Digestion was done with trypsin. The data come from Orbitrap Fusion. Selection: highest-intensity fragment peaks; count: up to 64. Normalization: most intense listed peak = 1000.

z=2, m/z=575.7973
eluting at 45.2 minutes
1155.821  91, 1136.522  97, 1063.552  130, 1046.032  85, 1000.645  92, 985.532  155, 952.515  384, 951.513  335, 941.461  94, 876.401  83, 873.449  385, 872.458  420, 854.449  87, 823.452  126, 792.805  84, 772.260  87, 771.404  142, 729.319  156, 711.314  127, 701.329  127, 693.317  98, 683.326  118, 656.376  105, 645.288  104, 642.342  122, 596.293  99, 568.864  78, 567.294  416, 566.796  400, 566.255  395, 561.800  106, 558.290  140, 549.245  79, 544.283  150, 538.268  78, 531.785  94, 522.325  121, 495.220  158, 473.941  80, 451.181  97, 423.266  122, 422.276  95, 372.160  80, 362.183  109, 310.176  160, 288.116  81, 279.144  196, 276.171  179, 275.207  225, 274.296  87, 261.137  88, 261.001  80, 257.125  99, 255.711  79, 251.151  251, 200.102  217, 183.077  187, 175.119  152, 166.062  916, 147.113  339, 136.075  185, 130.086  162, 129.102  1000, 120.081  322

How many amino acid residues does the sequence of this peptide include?
It contains 9 residues.

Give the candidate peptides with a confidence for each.
- (fo)-HLTDAYFKK (very likely, 90%)

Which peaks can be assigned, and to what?
imm. F: 120.081
y1-H2O: 129.102
y1-NH3: 130.086
imm. Y: 136.075
y1: 147.113
b1: 166.062
a2: 251.151
b2-H2O: 261.137
y2: 275.207
FK internal: 276.171
b2: 279.144
b3-H2O: 362.183
y3: 422.276
TDAY internal: 451.181
b4: 495.220
b5: 566.255
parent-H2O++: 566.796
parent-NH3++: 567.294
y5: 656.376
a6: 701.329
b6-H2O: 711.314
b6: 729.319
y6: 771.404
y7-H2O: 854.449
y7: 872.458
b7: 876.401
y8: 985.532

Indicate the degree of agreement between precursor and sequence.
Error in ppm: -1.6 (calculated m/z 575.7982).

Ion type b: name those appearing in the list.
b1, b2, b4, b5, b6 and b7.

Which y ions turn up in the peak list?
y1, y2, y3, y5, y6, y7 and y8.